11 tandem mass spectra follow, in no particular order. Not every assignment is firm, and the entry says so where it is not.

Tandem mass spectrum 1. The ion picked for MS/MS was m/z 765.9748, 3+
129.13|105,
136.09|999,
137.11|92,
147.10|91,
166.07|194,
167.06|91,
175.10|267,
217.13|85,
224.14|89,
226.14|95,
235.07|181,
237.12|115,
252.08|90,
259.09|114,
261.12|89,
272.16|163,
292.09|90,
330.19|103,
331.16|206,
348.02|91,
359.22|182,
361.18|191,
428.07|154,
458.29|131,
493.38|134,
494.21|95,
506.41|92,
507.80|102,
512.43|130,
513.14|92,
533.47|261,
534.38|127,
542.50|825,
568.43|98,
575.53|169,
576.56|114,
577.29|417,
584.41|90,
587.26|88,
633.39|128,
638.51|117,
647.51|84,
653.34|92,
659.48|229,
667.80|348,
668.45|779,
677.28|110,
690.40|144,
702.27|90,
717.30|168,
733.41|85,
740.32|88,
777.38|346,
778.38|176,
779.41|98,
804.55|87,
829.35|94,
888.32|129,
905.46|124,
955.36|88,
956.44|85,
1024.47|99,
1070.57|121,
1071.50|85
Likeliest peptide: SS(ph)YSSQHGGGVS(ph)PQSLSEWR
Confidence: less likely
Alternatives: S(ph)SYSSQHGGGVS(ph)PQSLSEWR, less likely; SSYS(ph)SQHGGGVS(ph)PQSLSEWR, less likely; SSYSS(ph)QHGGGVS(ph)PQSLSEWR, less likely
Localization is not certain.
Assignments (top candidate):
129.13|105 "unassigned",
136.09|999 "immonium Y",
137.11|92 "unassigned",
147.10|91 "unassigned",
166.07|194 "unassigned",
167.06|91 "unassigned",
175.10|267 "y1",
217.13|85 "unassigned",
224.14|89 "unassigned",
226.14|95 "unassigned",
235.07|181 "unassigned",
237.12|115 "unassigned",
252.08|90 "unassigned",
259.09|114 "unassigned",
261.12|89 "unassigned",
272.16|163 "unassigned",
292.09|90 "unassigned",
330.19|103 "unassigned",
331.16|206 "unassigned",
348.02|91 "unassigned",
359.22|182 "unassigned",
361.18|191 "y2",
428.07|154 "unassigned",
458.29|131 "unassigned",
493.38|134 "unassigned",
494.21|95 "unassigned",
506.41|92 "unassigned",
507.80|102 "unassigned",
512.43|130 "unassigned",
513.14|92 "unassigned",
533.47|261 "unassigned",
534.38|127 "unassigned",
542.50|825 "unassigned",
568.43|98 "unassigned",
575.53|169 "unassigned",
576.56|114 "unassigned",
577.29|417 "y4",
584.41|90 "unassigned",
587.26|88 "unassigned",
633.39|128 "unassigned",
638.51|117 "unassigned",
647.51|84 "b13-98^2 or b12^2",
653.34|92 "unassigned",
659.48|229 "unassigned",
667.80|348 "unassigned",
668.45|779 "unassigned",
677.28|110 "unassigned",
690.40|144 "y5",
702.27|90 "unassigned",
717.30|168 "unassigned",
733.41|85 "precursor-98^3",
740.32|88 "unassigned",
777.38|346 "y6",
778.38|176 "y6+i",
779.41|98 "unassigned",
804.55|87 "unassigned",
829.35|94 "unassigned",
888.32|129 "unassigned",
905.46|124 "y7",
955.36|88 "unassigned",
956.44|85 "unassigned",
1024.47|99 "unassigned",
1070.57|121 "unassigned",
1071.50|85 "unassigned"

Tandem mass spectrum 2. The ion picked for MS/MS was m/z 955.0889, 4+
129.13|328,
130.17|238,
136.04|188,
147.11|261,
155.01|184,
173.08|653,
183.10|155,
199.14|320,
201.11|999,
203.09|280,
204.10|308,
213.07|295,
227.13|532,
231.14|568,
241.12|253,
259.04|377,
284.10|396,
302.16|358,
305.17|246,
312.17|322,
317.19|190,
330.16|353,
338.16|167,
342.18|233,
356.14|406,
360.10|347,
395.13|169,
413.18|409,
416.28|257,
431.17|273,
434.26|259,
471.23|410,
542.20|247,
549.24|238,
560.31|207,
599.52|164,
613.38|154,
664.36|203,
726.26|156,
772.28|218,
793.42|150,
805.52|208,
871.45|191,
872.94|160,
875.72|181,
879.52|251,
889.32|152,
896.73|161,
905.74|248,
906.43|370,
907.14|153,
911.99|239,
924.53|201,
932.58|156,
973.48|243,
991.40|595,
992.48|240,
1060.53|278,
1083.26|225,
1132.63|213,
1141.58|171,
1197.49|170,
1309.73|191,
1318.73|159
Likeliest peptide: no peptide assigned

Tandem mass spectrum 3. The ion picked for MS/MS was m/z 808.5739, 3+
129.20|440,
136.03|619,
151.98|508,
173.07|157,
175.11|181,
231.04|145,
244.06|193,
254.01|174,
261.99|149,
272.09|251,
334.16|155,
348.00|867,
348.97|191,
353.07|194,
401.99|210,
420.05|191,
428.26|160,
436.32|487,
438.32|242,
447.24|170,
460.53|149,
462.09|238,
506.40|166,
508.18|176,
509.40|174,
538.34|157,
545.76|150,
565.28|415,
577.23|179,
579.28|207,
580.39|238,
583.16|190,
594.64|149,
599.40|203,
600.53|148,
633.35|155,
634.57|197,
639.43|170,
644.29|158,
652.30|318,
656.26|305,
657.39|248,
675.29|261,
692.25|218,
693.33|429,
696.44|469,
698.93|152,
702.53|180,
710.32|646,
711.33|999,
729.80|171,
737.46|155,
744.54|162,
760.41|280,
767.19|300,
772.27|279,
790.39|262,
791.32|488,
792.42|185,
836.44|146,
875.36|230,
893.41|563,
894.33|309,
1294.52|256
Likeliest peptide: AEGHS(ph)DEES(ph)DSEGS(ph)DSESSSR
Confidence: about even
Alternatives: AEGHS(ph)DEESDS(ph)EGS(ph)DSESSSR, about even; AEGHSDEES(ph)DS(ph)EGS(ph)DSESSSR, less likely
Localization is not certain.
Assignments (top candidate):
129.20|440 "unassigned",
136.03|619 "unassigned",
151.98|508 "unassigned",
173.07|157 "a2",
175.11|181 "y1",
231.04|145 "unassigned",
244.06|193 "y2-18",
254.01|174 "unassigned",
261.99|149 "y2",
272.09|251 "unassigned",
334.16|155 "unassigned",
348.00|867 "unassigned",
348.97|191 "unassigned",
353.07|194 "unassigned",
401.99|210 "unassigned",
420.05|191 "unassigned",
428.26|160 "unassigned",
436.32|487 "y4",
438.32|242 "unassigned",
447.24|170 "y9-98^2",
460.53|149 "unassigned",
462.09|238 "unassigned",
506.40|166 "unassigned",
508.18|176 "unassigned",
509.40|174 "unassigned",
538.34|157 "unassigned",
545.76|150 "unassigned",
565.28|415 "y5",
577.23|179 "unassigned",
579.28|207 "b6-98",
580.39|238 "unassigned",
583.16|190 "unassigned",
594.64|149 "unassigned",
599.40|203 "unassigned",
600.53|148 "unassigned",
633.35|155 "unassigned",
634.57|197 "unassigned",
639.43|170 "unassigned",
644.29|158 "unassigned",
652.30|318 "y6",
656.26|305 "unassigned",
657.39|248 "unassigned",
675.29|261 "unassigned",
692.25|218 "unassigned",
693.33|429 "unassigned",
696.44|469 "y13-98^2 or b13-98^2",
698.93|152 "unassigned",
702.53|180 "unassigned",
710.32|646 "unassigned",
711.33|999 "unassigned",
729.80|171 "unassigned",
737.46|155 "unassigned",
744.54|162 "unassigned",
760.41|280 "unassigned",
767.19|300 "y7",
772.27|279 "unassigned",
790.39|262 "unassigned",
791.32|488 "unassigned",
792.42|185 "unassigned",
836.44|146 "y8-98",
875.36|230 "unassigned",
893.41|563 "y9-98",
894.33|309 "y9-98+i",
1294.52|256 "unassigned"

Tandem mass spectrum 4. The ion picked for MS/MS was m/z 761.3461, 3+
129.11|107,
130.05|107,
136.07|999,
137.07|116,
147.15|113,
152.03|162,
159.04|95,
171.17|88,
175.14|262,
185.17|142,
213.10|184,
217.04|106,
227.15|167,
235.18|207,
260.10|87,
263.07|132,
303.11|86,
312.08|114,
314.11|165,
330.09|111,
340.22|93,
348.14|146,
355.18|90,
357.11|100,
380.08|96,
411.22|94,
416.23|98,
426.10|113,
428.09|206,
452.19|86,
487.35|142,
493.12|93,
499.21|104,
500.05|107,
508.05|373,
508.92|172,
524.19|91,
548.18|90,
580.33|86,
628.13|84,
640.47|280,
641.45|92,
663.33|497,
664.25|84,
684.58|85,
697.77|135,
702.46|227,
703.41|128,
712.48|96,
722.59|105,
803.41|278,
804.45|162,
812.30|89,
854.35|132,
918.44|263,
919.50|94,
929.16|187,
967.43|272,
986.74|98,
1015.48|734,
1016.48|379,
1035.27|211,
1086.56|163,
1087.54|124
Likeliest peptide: GTDS(ph)TSDPELIAPDTSQALQR
Confidence: about even
Alternatives: GTDST(ph)SDPELIAPDTSQALQR, less likely; GTDSTS(ph)DPELIAPDTSQALQR, less likely; GT(ph)DSTSDPELIAPDTSQALQR, less likely
Localization is not certain.
Assignments (top candidate):
129.11|107 "unassigned",
130.05|107 "unassigned",
136.07|999 "unassigned",
137.07|116 "unassigned",
147.15|113 "unassigned",
152.03|162 "unassigned",
159.04|95 "b2",
171.17|88 "unassigned",
175.14|262 "y1",
185.17|142 "unassigned",
213.10|184 "unassigned",
217.04|106 "unassigned",
227.15|167 "unassigned",
235.18|207 "unassigned",
260.10|87 "unassigned",
263.07|132 "unassigned",
303.11|86 "y2",
312.08|114 "unassigned",
314.11|165 "unassigned",
330.09|111 "unassigned",
340.22|93 "unassigned",
348.14|146 "unassigned",
355.18|90 "unassigned",
357.11|100 "unassigned",
380.08|96 "unassigned",
411.22|94 "unassigned",
416.23|98 "y3",
426.10|113 "unassigned",
428.09|206 "unassigned",
452.19|86 "unassigned",
487.35|142 "y4",
493.12|93 "b10-98^2",
499.21|104 "unassigned",
500.05|107 "unassigned",
508.05|373 "unassigned",
508.92|172 "unassigned",
524.19|91 "b5-18",
548.18|90 "unassigned",
580.33|86 "unassigned",
628.13|84 "unassigned",
640.47|280 "unassigned",
641.45|92 "unassigned",
663.33|497 "unassigned",
664.25|84 "unassigned",
684.58|85 "unassigned",
697.77|135 "unassigned",
702.46|227 "y6",
703.41|128 "y6+i",
712.48|96 "unassigned",
722.59|105 "unassigned",
803.41|278 "y7",
804.45|162 "y7+i",
812.30|89 "unassigned",
854.35|132 "unassigned",
918.44|263 "y8",
919.50|94 "y8+i",
929.16|187 "unassigned",
967.43|272 "unassigned",
986.74|98 "unassigned",
1015.48|734 "y9",
1016.48|379 "y9+i",
1035.27|211 "unassigned",
1086.56|163 "y10",
1087.54|124 "y10+i"

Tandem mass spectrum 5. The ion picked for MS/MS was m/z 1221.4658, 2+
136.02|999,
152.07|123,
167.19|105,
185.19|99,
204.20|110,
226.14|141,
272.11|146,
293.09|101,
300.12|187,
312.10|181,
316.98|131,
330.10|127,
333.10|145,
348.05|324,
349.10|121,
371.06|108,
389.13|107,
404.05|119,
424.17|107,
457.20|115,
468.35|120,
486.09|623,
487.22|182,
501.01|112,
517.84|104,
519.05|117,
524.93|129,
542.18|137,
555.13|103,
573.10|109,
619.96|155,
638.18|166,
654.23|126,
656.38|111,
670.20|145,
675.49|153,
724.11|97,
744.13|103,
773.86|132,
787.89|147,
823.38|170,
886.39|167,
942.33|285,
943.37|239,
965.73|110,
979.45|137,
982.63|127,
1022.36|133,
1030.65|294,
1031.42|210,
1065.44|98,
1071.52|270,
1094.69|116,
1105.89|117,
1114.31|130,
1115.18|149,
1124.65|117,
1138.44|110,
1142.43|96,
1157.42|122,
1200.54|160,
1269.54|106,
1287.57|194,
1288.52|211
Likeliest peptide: no peptide assigned

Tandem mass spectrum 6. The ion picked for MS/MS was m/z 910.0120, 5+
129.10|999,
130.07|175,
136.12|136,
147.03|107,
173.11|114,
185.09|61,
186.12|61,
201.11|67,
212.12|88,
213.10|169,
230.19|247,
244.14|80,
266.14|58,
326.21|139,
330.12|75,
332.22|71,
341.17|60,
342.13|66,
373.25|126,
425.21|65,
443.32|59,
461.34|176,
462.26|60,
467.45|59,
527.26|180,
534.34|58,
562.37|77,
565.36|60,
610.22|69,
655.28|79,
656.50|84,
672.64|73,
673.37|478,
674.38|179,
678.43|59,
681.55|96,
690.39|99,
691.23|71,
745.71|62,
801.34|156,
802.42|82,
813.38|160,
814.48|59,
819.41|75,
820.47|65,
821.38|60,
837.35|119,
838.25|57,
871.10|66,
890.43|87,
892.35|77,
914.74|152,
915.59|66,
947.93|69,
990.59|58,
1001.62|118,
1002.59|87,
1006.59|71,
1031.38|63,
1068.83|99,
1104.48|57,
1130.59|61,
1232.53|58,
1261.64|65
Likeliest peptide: no peptide assigned

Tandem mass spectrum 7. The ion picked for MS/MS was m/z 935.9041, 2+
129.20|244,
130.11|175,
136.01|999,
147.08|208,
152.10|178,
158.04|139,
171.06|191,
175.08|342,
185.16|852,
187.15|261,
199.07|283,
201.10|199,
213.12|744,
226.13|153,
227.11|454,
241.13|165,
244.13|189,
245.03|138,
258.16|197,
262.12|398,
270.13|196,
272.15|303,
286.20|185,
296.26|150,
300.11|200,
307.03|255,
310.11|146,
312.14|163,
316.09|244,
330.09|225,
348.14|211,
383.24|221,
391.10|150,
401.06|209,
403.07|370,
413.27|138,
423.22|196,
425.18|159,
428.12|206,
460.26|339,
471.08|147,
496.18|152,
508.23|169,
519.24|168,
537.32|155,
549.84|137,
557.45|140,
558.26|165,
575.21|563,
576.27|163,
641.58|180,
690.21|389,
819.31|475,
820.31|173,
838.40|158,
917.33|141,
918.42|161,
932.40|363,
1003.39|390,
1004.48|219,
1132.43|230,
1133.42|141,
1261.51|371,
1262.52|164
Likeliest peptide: VLLGEEEALEDDS(ph)ESR
Confidence: highly likely
Alternatives: VLLGEEEALEDDSES(ph)R, less likely
Localization is not certain.
Assignments (top candidate):
129.20|244 "unassigned",
130.11|175 "unassigned",
136.01|999 "unassigned",
147.08|208 "unassigned",
152.10|178 "unassigned",
158.04|139 "y1-17",
171.06|191 "unassigned",
175.08|342 "y1",
185.16|852 "a2",
187.15|261 "unassigned",
199.07|283 "unassigned",
201.10|199 "unassigned",
213.12|744 "b2",
226.13|153 "unassigned",
227.11|454 "unassigned",
241.13|165 "unassigned",
244.13|189 "y2-18",
245.03|138 "unassigned",
258.16|197 "unassigned",
262.12|398 "y2",
270.13|196 "unassigned",
272.15|303 "unassigned",
286.20|185 "unassigned",
296.26|150 "unassigned",
300.11|200 "unassigned",
307.03|255 "unassigned",
310.11|146 "unassigned",
312.14|163 "unassigned",
316.09|244 "unassigned",
330.09|225 "unassigned",
348.14|211 "unassigned",
383.24|221 "b4",
391.10|150 "y3",
401.06|209 "unassigned",
403.07|370 "unassigned",
413.27|138 "unassigned",
423.22|196 "unassigned",
425.18|159 "unassigned",
428.12|206 "unassigned",
460.26|339 "y4-98",
471.08|147 "unassigned",
496.18|152 "unassigned",
508.23|169 "unassigned",
519.24|168 "unassigned",
537.32|155 "unassigned",
549.84|137 "unassigned",
557.45|140 "unassigned",
558.26|165 "y4",
575.21|563 "y5-98",
576.27|163 "y5-98+i",
641.58|180 "unassigned",
690.21|389 "y6-98",
819.31|475 "y7-98",
820.31|173 "y7-98+i",
838.40|158 "unassigned",
917.33|141 "y7",
918.42|161 "unassigned",
932.40|363 "y8-98",
1003.39|390 "y9-98",
1004.48|219 "y9-98+i",
1132.43|230 "y10-98",
1133.42|141 "y10-98+i",
1261.51|371 "y11-98",
1262.52|164 "y11-98+i"

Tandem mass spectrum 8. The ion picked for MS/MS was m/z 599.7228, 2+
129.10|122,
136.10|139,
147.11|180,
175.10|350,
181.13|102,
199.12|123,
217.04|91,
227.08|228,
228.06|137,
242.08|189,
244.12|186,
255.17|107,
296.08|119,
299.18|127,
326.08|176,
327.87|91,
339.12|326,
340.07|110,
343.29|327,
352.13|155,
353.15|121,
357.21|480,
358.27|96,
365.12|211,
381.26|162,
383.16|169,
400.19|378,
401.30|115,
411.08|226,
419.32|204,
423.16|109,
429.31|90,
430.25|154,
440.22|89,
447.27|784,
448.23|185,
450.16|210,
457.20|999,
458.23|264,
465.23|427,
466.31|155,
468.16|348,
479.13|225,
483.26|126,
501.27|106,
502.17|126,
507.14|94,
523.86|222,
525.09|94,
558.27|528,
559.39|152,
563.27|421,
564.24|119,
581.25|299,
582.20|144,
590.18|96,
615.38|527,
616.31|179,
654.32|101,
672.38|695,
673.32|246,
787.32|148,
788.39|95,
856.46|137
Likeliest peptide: EDS(ph)DGGTGGPAR
Confidence: almost certain
Alternatives: none found
Assignments:
129.10|122 "unassigned",
136.10|139 "unassigned",
147.11|180 "unassigned",
175.10|350 "y1",
181.13|102 "unassigned",
199.12|123 "unassigned",
217.04|91 "a2",
227.08|228 "b2-18",
228.06|137 "unassigned",
242.08|189 "unassigned",
244.12|186 "unassigned",
255.17|107 "unassigned",
296.08|119 "unassigned",
299.18|127 "unassigned",
326.08|176 "unassigned",
327.87|91 "unassigned",
339.12|326 "unassigned",
340.07|110 "unassigned",
343.29|327 "y3",
352.13|155 "unassigned",
353.15|121 "unassigned",
357.21|480 "unassigned",
358.27|96 "unassigned",
365.12|211 "unassigned",
381.26|162 "unassigned",
383.16|169 "y4-17",
400.19|378 "y4",
401.30|115 "y4+i",
411.08|226 "unassigned",
419.32|204 "unassigned",
423.16|109 "unassigned",
429.31|90 "unassigned",
430.25|154 "unassigned",
440.22|89 "y5-17",
447.27|784 "unassigned",
448.23|185 "unassigned",
450.16|210 "unassigned",
457.20|999 "y5",
458.23|264 "y5+i",
465.23|427 "unassigned",
466.31|155 "unassigned",
468.16|348 "unassigned",
479.13|225 "unassigned",
483.26|126 "unassigned",
501.27|106 "unassigned",
502.17|126 "unassigned",
507.14|94 "unassigned",
523.86|222 "unassigned",
525.09|94 "unassigned",
558.27|528 "y6",
559.39|152 "y6+i",
563.27|421 "unassigned",
564.24|119 "unassigned",
581.25|299 "unassigned",
582.20|144 "unassigned",
590.18|96 "unassigned",
615.38|527 "y7",
616.31|179 "y7+i",
654.32|101 "y8-18",
672.38|695 "y8",
673.32|246 "y8+i",
787.32|148 "y9",
788.39|95 "y9+i",
856.46|137 "y10-98"

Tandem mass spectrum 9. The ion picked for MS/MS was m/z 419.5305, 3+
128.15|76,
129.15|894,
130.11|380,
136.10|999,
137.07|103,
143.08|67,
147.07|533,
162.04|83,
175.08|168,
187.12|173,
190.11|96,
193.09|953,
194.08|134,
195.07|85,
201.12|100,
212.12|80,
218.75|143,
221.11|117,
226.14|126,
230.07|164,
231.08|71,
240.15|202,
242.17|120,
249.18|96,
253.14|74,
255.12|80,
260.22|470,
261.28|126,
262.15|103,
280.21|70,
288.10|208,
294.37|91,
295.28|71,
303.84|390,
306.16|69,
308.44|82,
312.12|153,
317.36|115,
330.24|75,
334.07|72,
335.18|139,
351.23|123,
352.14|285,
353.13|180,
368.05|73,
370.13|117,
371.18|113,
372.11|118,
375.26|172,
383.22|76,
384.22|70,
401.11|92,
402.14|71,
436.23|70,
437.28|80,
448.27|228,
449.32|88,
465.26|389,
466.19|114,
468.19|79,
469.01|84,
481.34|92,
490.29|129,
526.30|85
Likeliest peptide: EQKLS(ph)TDDLK
Confidence: more likely than not
Alternatives: EQKLST(ph)DDLK, less likely
Localization is not certain.
Assignments (top candidate):
128.15|76 "unassigned",
129.15|894 "y1-18",
130.11|380 "unassigned",
136.10|999 "unassigned",
137.07|103 "unassigned",
143.08|67 "unassigned",
147.07|533 "y1",
162.04|83 "unassigned",
175.08|168 "unassigned",
187.12|173 "unassigned",
190.11|96 "unassigned",
193.09|953 "unassigned",
194.08|134 "unassigned",
195.07|85 "unassigned",
201.12|100 "unassigned",
212.12|80 "unassigned",
218.75|143 "unassigned",
221.11|117 "unassigned",
226.14|126 "unassigned",
230.07|164 "unassigned",
231.08|71 "unassigned",
240.15|202 "b2-18",
242.17|120 "unassigned",
249.18|96 "unassigned",
253.14|74 "unassigned",
255.12|80 "unassigned",
260.22|470 "y2",
261.28|126 "unassigned",
262.15|103 "unassigned",
280.21|70 "unassigned",
288.10|208 "unassigned",
294.37|91 "unassigned",
295.28|71 "unassigned",
303.84|390 "unassigned",
306.16|69 "unassigned",
308.44|82 "unassigned",
312.12|153 "unassigned",
317.36|115 "unassigned",
330.24|75 "unassigned",
334.07|72 "unassigned",
335.18|139 "unassigned",
351.23|123 "unassigned",
352.14|285 "unassigned",
353.13|180 "unassigned",
368.05|73 "unassigned",
370.13|117 "unassigned",
371.18|113 "unassigned",
372.11|118 "unassigned",
375.26|172 "y3",
383.22|76 "unassigned",
384.22|70 "unassigned",
401.11|92 "unassigned",
402.14|71 "unassigned",
436.23|70 "y7^2",
437.28|80 "unassigned",
448.27|228 "unassigned",
449.32|88 "unassigned",
465.26|389 "unassigned",
466.19|114 "unassigned",
468.19|79 "unassigned",
469.01|84 "unassigned",
481.34|92 "b4-18",
490.29|129 "y4",
526.30|85 "unassigned"

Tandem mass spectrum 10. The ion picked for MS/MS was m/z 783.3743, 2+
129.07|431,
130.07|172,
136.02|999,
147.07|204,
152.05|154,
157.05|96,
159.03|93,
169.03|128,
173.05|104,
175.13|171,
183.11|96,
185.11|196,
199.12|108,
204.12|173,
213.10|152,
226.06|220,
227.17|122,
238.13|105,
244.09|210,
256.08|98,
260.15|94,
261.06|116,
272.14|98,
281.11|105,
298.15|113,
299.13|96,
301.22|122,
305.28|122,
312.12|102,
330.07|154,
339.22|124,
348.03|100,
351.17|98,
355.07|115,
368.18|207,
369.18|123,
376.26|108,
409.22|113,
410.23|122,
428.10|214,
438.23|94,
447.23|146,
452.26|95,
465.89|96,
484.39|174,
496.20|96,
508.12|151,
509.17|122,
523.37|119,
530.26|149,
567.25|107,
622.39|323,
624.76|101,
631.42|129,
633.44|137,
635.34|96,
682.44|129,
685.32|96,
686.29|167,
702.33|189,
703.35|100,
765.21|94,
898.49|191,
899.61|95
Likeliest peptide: AMPSNS(ph)PVAALAATGK
Confidence: highly likely
Alternatives: AMPS(ph)NSPVAALAATGK, less likely
Localization is not certain.
Assignments (top candidate):
129.07|431 "y1-18",
130.07|172 "unassigned",
136.02|999 "unassigned",
147.07|204 "y1",
152.05|154 "unassigned",
157.05|96 "unassigned",
159.03|93 "unassigned",
169.03|128 "unassigned",
173.05|104 "unassigned",
175.13|171 "a2",
183.11|96 "unassigned",
185.11|196 "b2-18",
199.12|108 "unassigned",
204.12|173 "y2",
213.10|152 "unassigned",
226.06|220 "unassigned",
227.17|122 "unassigned",
238.13|105 "unassigned",
244.09|210 "unassigned",
256.08|98 "unassigned",
260.15|94 "unassigned",
261.06|116 "unassigned",
272.14|98 "a3",
281.11|105 "unassigned",
298.15|113 "unassigned",
299.13|96 "unassigned",
301.22|122 "unassigned",
305.28|122 "y3",
312.12|102 "unassigned",
330.07|154 "unassigned",
339.22|124 "unassigned",
348.03|100 "unassigned",
351.17|98 "unassigned",
355.07|115 "unassigned",
368.18|207 "unassigned",
369.18|123 "unassigned",
376.26|108 "y4",
409.22|113 "unassigned",
410.23|122 "unassigned",
428.10|214 "unassigned",
438.23|94 "unassigned",
447.23|146 "y5",
452.26|95 "unassigned",
465.89|96 "unassigned",
484.39|174 "unassigned",
496.20|96 "unassigned",
508.12|151 "unassigned",
509.17|122 "unassigned",
523.37|119 "unassigned",
530.26|149 "unassigned",
567.25|107 "unassigned",
622.39|323 "unassigned",
624.76|101 "unassigned",
631.42|129 "y7",
633.44|137 "unassigned",
635.34|96 "unassigned",
682.44|129 "y14^2",
685.32|96 "y8-17",
686.29|167 "unassigned",
702.33|189 "y8",
703.35|100 "y8+i",
765.21|94 "b7",
898.49|191 "y10",
899.61|95 "y10+i"

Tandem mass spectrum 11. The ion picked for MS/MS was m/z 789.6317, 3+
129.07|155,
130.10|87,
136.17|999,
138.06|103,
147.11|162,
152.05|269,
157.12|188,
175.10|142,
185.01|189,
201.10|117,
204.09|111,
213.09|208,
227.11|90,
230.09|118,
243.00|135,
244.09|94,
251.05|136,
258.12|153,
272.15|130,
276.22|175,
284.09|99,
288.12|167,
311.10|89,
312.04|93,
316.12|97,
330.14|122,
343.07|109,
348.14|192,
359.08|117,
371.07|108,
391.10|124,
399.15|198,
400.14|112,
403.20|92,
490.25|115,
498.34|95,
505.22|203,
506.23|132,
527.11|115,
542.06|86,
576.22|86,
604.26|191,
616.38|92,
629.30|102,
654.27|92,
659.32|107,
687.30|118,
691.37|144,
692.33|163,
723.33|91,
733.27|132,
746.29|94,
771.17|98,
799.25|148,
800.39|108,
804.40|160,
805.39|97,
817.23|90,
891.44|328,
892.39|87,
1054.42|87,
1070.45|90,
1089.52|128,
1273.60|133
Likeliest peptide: QDGSSSAS(ph)DPDADYSAEVNDEK
Confidence: about even
Alternatives: QDGSSS(ph)ASDPDADYSAEVNDEK, less likely; QDGSS(ph)SASDPDADYSAEVNDEK, less likely
Localization is not certain.
Assignments (top candidate):
129.07|155 "y1-18",
130.10|87 "unassigned",
136.17|999 "immonium Y",
138.06|103 "unassigned",
147.11|162 "y1",
152.05|269 "unassigned",
157.12|188 "unassigned",
175.10|142 "unassigned",
185.01|189 "unassigned",
201.10|117 "unassigned",
204.09|111 "unassigned",
213.09|208 "unassigned",
227.11|90 "unassigned",
230.09|118 "unassigned",
243.00|135 "unassigned",
244.09|94 "unassigned",
251.05|136 "unassigned",
258.12|153 "y2-18",
272.15|130 "unassigned",
276.22|175 "y2",
284.09|99 "b3-17",
288.12|167 "unassigned",
311.10|89 "unassigned",
312.04|93 "unassigned",
316.12|97 "unassigned",
330.14|122 "unassigned",
343.07|109 "unassigned",
348.14|192 "unassigned",
359.08|117 "unassigned",
371.07|108 "b4-17",
391.10|124 "y3",
399.15|198 "unassigned",
400.14|112 "unassigned",
403.20|92 "unassigned",
490.25|115 "unassigned",
498.34|95 "unassigned",
505.22|203 "y4",
506.23|132 "unassigned",
527.11|115 "unassigned",
542.06|86 "unassigned",
576.22|86 "unassigned",
604.26|191 "y5",
616.38|92 "unassigned",
629.30|102 "unassigned",
654.27|92 "unassigned",
659.32|107 "unassigned",
687.30|118 "unassigned",
691.37|144 "unassigned",
692.33|163 "unassigned",
723.33|91 "unassigned",
733.27|132 "y6 or b15-98^2",
746.29|94 "unassigned",
771.17|98 "unassigned",
799.25|148 "unassigned",
800.39|108 "unassigned",
804.40|160 "y7",
805.39|97 "y7+i",
817.23|90 "unassigned",
891.44|328 "y8",
892.39|87 "y8+i",
1054.42|87 "y9",
1070.45|90 "unassigned",
1089.52|128 "unassigned",
1273.60|133 "unassigned"

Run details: The sample was obtained from Mus musculus. Tandem mass spectra were obtained on Orbitrap Fusion Lumos. Fragment tolerance: 0.5 m/z.